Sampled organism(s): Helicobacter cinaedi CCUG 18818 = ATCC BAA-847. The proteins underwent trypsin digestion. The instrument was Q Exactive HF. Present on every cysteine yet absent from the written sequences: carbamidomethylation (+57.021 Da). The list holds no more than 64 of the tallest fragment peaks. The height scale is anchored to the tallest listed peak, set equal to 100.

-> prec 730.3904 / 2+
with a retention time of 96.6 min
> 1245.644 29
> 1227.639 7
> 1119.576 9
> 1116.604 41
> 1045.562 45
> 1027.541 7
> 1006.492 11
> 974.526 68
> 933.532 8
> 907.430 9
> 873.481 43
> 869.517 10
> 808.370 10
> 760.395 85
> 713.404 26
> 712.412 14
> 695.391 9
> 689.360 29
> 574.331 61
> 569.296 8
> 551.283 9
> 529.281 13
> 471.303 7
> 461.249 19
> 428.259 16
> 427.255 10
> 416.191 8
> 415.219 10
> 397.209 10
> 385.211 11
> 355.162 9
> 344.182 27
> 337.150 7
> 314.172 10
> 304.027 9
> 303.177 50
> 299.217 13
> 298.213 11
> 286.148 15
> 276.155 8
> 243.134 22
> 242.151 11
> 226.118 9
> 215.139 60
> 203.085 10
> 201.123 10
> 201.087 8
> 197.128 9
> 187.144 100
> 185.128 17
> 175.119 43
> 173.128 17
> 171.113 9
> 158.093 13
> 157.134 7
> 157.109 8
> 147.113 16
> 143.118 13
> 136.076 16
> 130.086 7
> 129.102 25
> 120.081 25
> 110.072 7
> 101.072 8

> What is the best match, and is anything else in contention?
TLEAATIADLGSAAR, probability 0.99

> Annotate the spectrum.
143.12: internal LG-CO | 157.11: y_1-H2O | 157.13: internal IA-CO | 158.09: y_1-NH3 | 171.11: internal LG | 175.12: y_1 | 185.13: internal IA | 187.14: a_2 | 197.13: b_2-H2O | 201.09: internal EA | 215.14: b_2 | 243.13: internal LE | 314.17: internal LEA | 344.18: b_3 | 385.21: internal LEAA | 397.21: b_4-H2O | 415.22: b_4 | 461.25: y_5 | 569.30: b_6-H2O | 574.33: y_6 | 689.36: y_7 | 760.40: y_8 | 873.48: y_9 | 974.53: y_10 | 1045.56: y_11 | 1116.60: y_12 | 1227.64: y_13-H2O | 1245.64: y_13

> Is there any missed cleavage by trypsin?
No site was missed.